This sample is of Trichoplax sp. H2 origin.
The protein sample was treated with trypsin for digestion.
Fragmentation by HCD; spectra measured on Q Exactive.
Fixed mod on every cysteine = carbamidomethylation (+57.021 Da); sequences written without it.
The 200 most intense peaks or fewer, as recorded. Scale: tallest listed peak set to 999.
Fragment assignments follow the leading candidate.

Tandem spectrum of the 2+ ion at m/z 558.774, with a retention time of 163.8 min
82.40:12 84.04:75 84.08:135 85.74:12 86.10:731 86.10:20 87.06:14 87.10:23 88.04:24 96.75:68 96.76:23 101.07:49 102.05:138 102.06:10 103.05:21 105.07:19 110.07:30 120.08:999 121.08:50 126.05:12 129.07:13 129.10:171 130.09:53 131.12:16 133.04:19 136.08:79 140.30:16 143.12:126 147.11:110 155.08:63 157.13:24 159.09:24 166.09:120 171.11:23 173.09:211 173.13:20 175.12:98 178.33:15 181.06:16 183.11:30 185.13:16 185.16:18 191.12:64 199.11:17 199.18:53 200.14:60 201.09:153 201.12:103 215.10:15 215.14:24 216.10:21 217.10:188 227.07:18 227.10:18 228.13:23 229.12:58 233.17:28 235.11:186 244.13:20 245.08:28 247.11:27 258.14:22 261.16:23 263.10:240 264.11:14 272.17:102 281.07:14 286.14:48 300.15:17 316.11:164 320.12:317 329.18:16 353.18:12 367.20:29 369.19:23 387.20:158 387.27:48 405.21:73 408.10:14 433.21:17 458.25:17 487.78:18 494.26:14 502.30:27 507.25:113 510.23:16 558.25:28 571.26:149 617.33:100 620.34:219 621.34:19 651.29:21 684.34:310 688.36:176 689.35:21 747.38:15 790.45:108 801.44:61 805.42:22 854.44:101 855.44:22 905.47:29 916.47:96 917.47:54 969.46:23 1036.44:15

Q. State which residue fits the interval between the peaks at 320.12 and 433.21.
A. The spacing comes out at 113.09. That corresponds to leucine or isoleucine (L/I), residue mass 113.08.

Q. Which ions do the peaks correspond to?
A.
147.11,y1 +K
367.20,y3 +GY
571.26,y5 +GM[+15.9949]
684.34,y6 +L
854.44,y8 +GI
969.46,y9 +D
263.10,b2 +FD
320.12,b3 +G
433.21,b4 +I
129.10,y1-H2O
130.09,y1-NH3
507.25,y5-CH4SO
620.34,y6-CH4SO
790.45,y8-CH4SO
905.47,y9-CH4SO
235.11,a2
405.21,a4
143.12,int(GI-CO)
171.11,int(GI)
286.14,int(DGI)
84.08,imm(K-NH3)
86.10,imm(L/I)
88.04,imm(D)
120.08,imm(F)
136.08,imm(Y)
87.10,imm(L/I) isotope
121.08,imm(F) isotope
264.11,b2 isotope
621.34,y6-CH4SO isotope
855.44,y8 isotope

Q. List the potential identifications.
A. FDGILGM[+15.9949]GYK [99%]